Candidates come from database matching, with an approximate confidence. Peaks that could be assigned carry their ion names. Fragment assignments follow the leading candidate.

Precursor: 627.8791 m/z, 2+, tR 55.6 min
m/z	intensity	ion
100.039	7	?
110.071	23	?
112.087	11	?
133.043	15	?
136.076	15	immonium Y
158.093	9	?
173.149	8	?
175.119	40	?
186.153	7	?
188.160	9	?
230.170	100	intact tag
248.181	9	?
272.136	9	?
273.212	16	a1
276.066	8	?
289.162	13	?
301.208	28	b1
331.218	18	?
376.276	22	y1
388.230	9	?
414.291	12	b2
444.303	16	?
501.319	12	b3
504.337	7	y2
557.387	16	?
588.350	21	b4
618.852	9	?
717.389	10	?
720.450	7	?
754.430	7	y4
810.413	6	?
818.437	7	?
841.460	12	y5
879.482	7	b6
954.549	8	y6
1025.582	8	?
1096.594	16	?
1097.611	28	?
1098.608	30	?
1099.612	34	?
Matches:
#1 (+229.16)-ALSSYQK(+229.16) | 99%
Intensity explained: 41% | Bond coverage: 6 of 6 | From protein: Afamin (AFM, G3MYZ3) | Observed mass: 1253.744 Da | Residues whose order the peaks leave open: none

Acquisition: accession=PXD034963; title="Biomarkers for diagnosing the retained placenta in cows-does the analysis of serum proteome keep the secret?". Source species: Bos taurus. Proteins were cut into peptides with trypsin. MS used: Q Exactive.